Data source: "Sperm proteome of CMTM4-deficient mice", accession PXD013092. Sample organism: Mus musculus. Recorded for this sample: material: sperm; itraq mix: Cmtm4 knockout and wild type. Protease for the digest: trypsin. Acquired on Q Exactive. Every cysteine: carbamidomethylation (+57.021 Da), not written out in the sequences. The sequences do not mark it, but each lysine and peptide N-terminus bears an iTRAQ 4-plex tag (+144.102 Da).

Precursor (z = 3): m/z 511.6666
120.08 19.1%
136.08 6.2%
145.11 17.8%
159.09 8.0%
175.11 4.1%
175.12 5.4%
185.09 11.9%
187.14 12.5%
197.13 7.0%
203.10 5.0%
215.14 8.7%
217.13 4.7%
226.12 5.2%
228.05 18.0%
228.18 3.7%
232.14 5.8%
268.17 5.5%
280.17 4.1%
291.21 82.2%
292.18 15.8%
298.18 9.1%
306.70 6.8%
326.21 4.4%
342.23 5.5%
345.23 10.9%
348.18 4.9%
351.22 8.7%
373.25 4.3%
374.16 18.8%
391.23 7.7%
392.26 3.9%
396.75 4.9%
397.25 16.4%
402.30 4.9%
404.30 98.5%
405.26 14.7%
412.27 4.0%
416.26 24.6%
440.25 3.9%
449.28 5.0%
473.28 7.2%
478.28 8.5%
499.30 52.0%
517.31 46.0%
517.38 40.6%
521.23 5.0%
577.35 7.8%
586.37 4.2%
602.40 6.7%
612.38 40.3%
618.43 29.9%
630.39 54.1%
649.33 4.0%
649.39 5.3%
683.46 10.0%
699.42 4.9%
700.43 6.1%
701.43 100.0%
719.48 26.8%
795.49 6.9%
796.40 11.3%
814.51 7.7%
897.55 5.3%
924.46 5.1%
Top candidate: SIATLAITTLLK - 99%
PTMs: only the fixed ones
Theoretical neutral mass: 1531.9793 Da
Explained intensity: 70%
Neutral mass: 1531.978 Da
Order taken from the database: none
Annotated peaks: y1 +K (291.21), y2 +L (404.30), y3 +L (517.38), y4 +T (618.43), y5 +T (719.48), y9+++ (373.25), b1 +S (232.14), b2 +I (345.23), b3 +A (416.26), b4 +T (517.31), b5 +L (630.39), b6 +A (701.43), b7 +I (814.51), y10-NH3++ (586.37), b4-H2O (499.30), b5-H2O (612.38), b8-H2O (897.55), a5 (602.40), internal-TT-CO (175.11), internal-TT-H2O (185.09), internal-TL-CO (187.14), internal-TL-H2O (197.13), internal-TT (203.10), internal-TL (215.14), cleaved tag (145.11)